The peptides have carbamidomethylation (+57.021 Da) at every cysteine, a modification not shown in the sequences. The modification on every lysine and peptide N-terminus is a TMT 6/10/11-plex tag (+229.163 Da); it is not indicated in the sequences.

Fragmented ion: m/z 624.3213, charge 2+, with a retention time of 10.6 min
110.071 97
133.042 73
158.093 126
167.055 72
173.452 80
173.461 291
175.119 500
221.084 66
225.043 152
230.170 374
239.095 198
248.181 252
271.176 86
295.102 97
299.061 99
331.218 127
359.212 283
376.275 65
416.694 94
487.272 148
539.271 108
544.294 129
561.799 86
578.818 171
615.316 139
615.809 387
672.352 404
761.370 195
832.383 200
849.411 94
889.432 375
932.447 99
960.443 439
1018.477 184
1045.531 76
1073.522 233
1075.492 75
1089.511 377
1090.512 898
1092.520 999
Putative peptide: EQGQCQLR [secure]
PTMs: only the fixed ones
Calculated monoisotopic mass: 1246.6291 Da
Bonds covered: 7 of 7
Source protein: Coiled-coil domain-containing protein 157 (CCDC157, Q569K6)
Protein positions: 491-498
Taxon: Homo sapiens
Stretches of unproven order: none
Ion assignments:
mz,ion
175.119,y_1
761.370,y_6
889.432,y_7
359.212,b_1
487.272,b_2
544.294,b_3
672.352,b_4
832.383,b_5
960.443,b_6
1073.522,b_7
158.093,y_1-NH3
271.176,y_2-NH3
331.218,a_1
932.447,a_6
1045.531,a_7
615.316,precursor-H2O++
615.809,precursor-NH3++
133.042,imm C(cam)
230.170,whole tag

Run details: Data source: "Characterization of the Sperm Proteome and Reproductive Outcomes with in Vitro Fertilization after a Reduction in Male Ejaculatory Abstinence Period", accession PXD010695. Source organism: Homo sapiens. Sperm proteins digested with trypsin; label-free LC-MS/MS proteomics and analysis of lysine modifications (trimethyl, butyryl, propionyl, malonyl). Sample details: material: sperm from semen; clinical group: normal. Proteins were cut into peptides with trypsin. Spectra were acquired by HCD fragmentation; the instrument was Orbitrap Fusion.